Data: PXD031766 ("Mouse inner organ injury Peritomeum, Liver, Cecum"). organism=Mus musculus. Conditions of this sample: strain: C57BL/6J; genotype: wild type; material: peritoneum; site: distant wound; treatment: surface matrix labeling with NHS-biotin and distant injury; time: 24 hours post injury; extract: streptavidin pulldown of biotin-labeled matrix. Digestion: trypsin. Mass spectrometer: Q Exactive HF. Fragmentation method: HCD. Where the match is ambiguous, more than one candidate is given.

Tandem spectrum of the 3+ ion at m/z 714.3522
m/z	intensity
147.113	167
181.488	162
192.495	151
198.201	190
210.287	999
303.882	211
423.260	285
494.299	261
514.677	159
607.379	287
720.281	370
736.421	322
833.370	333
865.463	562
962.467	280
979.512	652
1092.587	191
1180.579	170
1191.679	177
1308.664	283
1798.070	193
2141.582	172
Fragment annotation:
* 147.113 = y1
* 423.260 = y3
* 494.299 = y4
* 607.379 = y5
* 736.421 = y6
* 865.463 = y7
* 979.512 = y8
* 1092.587 = y9
* 1308.664 = y11
* 720.281 = b6
* 833.370 = b7
* 962.467 = y8-17
Assignment: SDLEM[Oxidation]QIESLNEELAYLK (confidence 0.99)
Chemical formula: C92H149N21O35S | Calculated mass: 2140.0246 Da | Mass error: +4.8 ppm | Share of listed intensity explained: 61% | Protein match: Keratin, type I cytoskeletal 10 (Krt10, P02535) | Position in protein: 265-282 | Species: Mus musculus | Order taken from the database: S1-Q6, E8-S9, Y16-L17